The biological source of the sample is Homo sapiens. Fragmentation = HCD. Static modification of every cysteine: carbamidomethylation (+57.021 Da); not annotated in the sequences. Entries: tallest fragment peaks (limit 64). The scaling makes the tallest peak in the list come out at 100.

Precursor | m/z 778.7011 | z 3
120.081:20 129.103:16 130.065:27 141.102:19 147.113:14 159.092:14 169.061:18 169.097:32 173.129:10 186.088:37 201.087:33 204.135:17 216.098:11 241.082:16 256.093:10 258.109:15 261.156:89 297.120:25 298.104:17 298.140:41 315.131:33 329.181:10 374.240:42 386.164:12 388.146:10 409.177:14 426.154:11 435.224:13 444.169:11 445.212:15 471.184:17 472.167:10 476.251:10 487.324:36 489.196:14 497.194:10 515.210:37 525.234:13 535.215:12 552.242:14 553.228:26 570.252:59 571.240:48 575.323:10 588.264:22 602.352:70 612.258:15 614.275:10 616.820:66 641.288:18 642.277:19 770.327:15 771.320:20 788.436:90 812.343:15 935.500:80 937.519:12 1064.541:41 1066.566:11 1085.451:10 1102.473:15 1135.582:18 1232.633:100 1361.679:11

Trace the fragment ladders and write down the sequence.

Neutral precursor mass: 2333.081 Da, from m/z 778.7011 at charge 3+.

The y series goes from the C-terminus, and its starting value is water plus a proton (19.018):
y1 147.113: +128.095 = K
y2 204.135: +57.022 = G
y3 261.156: +57.021 = G
y4 374.240: +113.084 = L/I
y5 487.324: +113.084 = L/I
y6 602.352: +115.028 = D
y7 788.436: +186.084 = W
y8 935.500: +147.064 = F
y9 1064.541: +129.041 = E
y10 1135.582: +71.041 = A
y11 1232.633: +97.051 = P
y12 1361.679: +129.046 = E
Subtracting the last y ion from MH+: 972.41 = an unread stretch

Starting from a proton (1.007), the b series reads from the N-terminus:
b? 388.146: +387.139 = an unread stretch
b? 489.196: +101.050 = T
b? 588.264: +99.068 = V
b? 1102.473: +514.209 = an unread stretch

The complement of y 1361.679 lies 385.15 from b 588.264: an unread stretch

What the steps support is <gap 387.139>TV<gap 385.15>EPAEFWDLLGGK; they leave the rest open. L = Leu or Ile.

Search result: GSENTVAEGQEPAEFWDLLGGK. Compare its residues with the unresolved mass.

387.139 = GSEN (calculated 387.139)
385.15 = AEGQ (calculated 385.160)
Peptide mass: 2333.081 Da (calculated).

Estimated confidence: 99%
Interpreted peaks:
  1232.63 y11
  788.44 y7
  261.16 y3
  935.50 y8
  602.35 y6
  616.82 y11++
  570.25 b6-H2O
  571.24 b6-NH3
  374.24 y4
  298.14 EPA internal
  1064.54 y9
  186.09 GQ internal
  487.32 y5
  201.09 AE internal
  315.13 EGQ internal
  169.10 PA internal
  297.12 EGQ-H2O internal
  588.26 b6
  120.08 imm F
  771.32 b8-NH3
  141.10 PA-CO internal
  642.28 b7-NH3
  1135.58 y10
  641.29 b7-H2O
  471.18 b5-H2O
  204.14 y2
  129.10 y1-H2O
  770.33 b8-H2O
  258.11 QE internal
  1102.47 b11
  445.21 PAEF internal
  489.20 b5
  159.09 imm W
  147.11 y1
  1361.68 y12
  216.10 NT internal
  388.15 b4
  256.09 b3-H2O
  472.17 b5-NH3